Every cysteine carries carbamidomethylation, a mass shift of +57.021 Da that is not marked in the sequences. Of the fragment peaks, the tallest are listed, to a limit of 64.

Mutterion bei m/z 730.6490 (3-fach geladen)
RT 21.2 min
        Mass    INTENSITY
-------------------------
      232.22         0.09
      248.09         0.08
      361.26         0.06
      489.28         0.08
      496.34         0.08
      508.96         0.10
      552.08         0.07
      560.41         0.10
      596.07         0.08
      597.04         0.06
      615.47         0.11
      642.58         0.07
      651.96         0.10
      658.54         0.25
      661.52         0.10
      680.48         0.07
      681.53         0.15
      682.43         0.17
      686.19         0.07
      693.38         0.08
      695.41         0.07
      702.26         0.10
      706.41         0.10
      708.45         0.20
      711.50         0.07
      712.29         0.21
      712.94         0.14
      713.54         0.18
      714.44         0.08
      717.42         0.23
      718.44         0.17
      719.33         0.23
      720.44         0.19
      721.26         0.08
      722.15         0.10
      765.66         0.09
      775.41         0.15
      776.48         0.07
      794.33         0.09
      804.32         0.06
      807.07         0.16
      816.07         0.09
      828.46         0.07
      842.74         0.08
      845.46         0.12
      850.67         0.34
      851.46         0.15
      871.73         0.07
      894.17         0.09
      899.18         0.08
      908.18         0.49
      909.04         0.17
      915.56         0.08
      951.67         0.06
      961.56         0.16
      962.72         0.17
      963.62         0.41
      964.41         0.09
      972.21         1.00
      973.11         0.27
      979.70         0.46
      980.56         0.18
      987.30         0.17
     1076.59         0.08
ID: SCQDSRPGPEDGENTAQWR
Confidence: near certain, 99%
Mods: only the fixed ones; Calculated monoisotopic mass: 2188.9192 Da; Precursor mass error: +2.7 ppm; Matched intensity: 38%; Bonds covered: 12 of 18; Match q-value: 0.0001; Measured neutral mass: 2188.925 Da; Residues whose order the peaks leave open: S1-C2, S5-P7, P9-E10, G12-E13, W18-R19
Peak annotations: b2+ at 248.09 | y2+ at 361.26 | y3+ at 489.28 | y4+ at 560.41 | b11++ at 615.47 | y11++ at 651.96 | y5+ at 661.52 | y12++ at 680.48 | b13++ at 708.45 | b14++ at 765.66 | y6+ at 775.41 | y6+ isotope at 776.48 | y14++ or b15-H2O++ at 807.07 | b15++ at 816.07 | y15++ at 850.67 | y16++ at 908.18 | b17++ at 915.56 | y8+ at 961.56 | y17++ at 972.21 | y9+ at 1076.59

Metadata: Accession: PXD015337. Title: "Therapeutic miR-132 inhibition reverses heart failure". Source species: Rattus norvegicus. The sample: material: neonatal rat cardiomyocytes, membrane protein fraction. Digested with trypsin. Run on Orbitrap Fusion Lumos. Fragment tolerance: 0.5 m/z.